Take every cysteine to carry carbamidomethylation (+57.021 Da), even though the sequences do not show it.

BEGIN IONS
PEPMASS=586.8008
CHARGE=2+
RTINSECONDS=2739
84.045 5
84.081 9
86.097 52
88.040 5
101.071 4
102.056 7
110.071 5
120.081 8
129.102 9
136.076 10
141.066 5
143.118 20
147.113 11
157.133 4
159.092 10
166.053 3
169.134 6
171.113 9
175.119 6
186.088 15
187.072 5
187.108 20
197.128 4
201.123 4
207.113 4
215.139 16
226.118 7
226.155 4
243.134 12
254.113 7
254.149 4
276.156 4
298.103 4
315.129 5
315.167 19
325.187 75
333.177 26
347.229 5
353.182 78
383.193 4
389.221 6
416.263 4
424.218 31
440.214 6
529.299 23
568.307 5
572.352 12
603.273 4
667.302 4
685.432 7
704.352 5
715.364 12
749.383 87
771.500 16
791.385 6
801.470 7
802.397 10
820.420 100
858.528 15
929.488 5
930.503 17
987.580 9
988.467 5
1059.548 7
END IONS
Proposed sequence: [Gln->pyro-Glu]-QAAVAYGPVGEK
Reliability: 99%
Precursor error: -0.2 ppm | Explained intensity: 62% | Residues whose order the peaks leave open: Q1-A3, Y6-G7, P8-V9
Assigned peaks: 147.11 is y1 | 276.16 is y2 | 333.18 is y3 | 529.30 is y5 | 749.38 is y7 | 820.42 is y8 | 254.11 is b3 | 353.18 is b4 | 424.22 is b5 | 129.10 is y1-H2O | 315.17 is y3-H2O | 568.31 is y6-H2O | 84.05 is a1 | 226.12 is a3 | 325.19 is a4 | 143.12 is int. AV-CO | 169.13 is int. PV-CO | 171.11 is int. AV | 187.07 is int. GE | 197.13 is int. PV | 254.15 is int. GPV | 383.19 is int. PVGE | 84.08 is imm(K-NH3) | 101.07 is imm(Q) | 102.06 is imm(E) | 136.08 is imm(Y)
Likely interfering peptide: NAESPTLLSLK, charge 2, m/z 586.83; its peaks: 186.09 is b2 | 315.13 is b3 | 347.23 is y3 | 771.50 is y7 | 858.53 is y8

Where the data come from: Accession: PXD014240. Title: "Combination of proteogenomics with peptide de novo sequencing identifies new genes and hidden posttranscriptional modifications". The sample derives from Sordaria macrospora. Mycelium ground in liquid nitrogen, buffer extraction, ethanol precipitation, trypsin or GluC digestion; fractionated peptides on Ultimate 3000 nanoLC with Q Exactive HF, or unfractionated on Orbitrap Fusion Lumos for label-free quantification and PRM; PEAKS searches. Protein cleavage by trypsin.